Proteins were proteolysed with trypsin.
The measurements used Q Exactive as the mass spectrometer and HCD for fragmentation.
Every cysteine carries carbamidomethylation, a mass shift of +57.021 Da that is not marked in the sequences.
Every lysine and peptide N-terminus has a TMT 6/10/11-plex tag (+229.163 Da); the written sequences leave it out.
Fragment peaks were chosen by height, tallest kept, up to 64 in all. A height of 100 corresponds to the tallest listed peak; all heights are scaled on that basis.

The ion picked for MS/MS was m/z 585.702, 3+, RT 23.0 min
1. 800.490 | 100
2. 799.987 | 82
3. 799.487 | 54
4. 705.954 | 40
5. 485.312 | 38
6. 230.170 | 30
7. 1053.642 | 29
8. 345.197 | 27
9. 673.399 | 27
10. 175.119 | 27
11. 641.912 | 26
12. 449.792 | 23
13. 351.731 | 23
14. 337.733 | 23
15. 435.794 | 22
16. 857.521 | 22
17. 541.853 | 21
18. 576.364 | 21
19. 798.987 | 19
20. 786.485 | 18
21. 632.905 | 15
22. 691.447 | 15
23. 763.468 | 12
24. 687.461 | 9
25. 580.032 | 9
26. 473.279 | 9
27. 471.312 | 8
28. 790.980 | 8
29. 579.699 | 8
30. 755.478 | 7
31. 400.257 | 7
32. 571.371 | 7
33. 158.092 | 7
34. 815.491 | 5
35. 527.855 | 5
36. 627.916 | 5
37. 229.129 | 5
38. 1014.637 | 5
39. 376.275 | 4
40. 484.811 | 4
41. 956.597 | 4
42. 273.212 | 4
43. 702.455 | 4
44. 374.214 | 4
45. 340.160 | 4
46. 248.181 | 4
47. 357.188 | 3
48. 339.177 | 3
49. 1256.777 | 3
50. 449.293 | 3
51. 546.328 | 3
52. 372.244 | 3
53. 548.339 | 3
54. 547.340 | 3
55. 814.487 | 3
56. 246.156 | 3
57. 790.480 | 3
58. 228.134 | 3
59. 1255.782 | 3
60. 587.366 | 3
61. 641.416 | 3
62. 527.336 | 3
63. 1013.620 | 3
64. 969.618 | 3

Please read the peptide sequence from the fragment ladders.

Precursor neutral mass is 1754.084 Da (m/z 585.702, charge state 3+).

y series, C-terminal residue first, counted from water plus a proton (19.018):
y1 175.119: +156.101 = R
y2 246.156: +71.037 = A
y3 374.214: +128.058 = Q
y4 473.279: +99.065 = V
y6 673.399: +200.120 = a gap that fits L/I + S, or T + V (order open)
y7 786.485: +113.086 = L/I
y8 857.521: +71.036 = A
y9 956.597: +99.076 = V
y10 1053.642: +97.045 = P
From the end of the y ladder to the whole peptide (MH+): 701.45 = a gap that fits D + K(+229.16), after taking off the terminal +229.16 (order open)

b ladder from the N-terminus, baseline proton = 1.007:
b1 345.197: +344.190 = D with the terminal +229.16
b2 702.455: +357.258 = K(+229.16)
b? 969.618: +267.163 = a gap of unknown composition

What the steps support is DKPVAL<200.120>VQAR; they leave the rest open. Any L could be I.

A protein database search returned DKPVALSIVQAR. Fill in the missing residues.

200.120 = SI (calculated 200.116)
Whole peptide: calculated 1754.082 Da, measured 1754.084.

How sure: 99%
Matched peaks: 158.092 y1-NH3, 175.119 y1, 228.134 int VQ, 229.129 y2-NH3, 230.170 intact tag, 246.156 y2, 345.197 b1, 351.731 b2^2, 357.188 y3-NH3, 374.214 y3, 400.257 b3^2, 449.792 b4^2, 473.279 y4, 485.312 b5^2, 541.853 b6^2, 576.364 b7-H2O^2, 579.699 precursor-H2O^3, 580.032 precursor-NH3^3, 632.905 b8-H2O^2, 641.912 b8^2, 673.399 y6, 691.447 b9^2, 702.455 b2, 705.954 y11^2, 755.478 b10^2, 786.485 y7, 857.521 y8, 956.597 y9, 969.618 b5, 1053.642 y10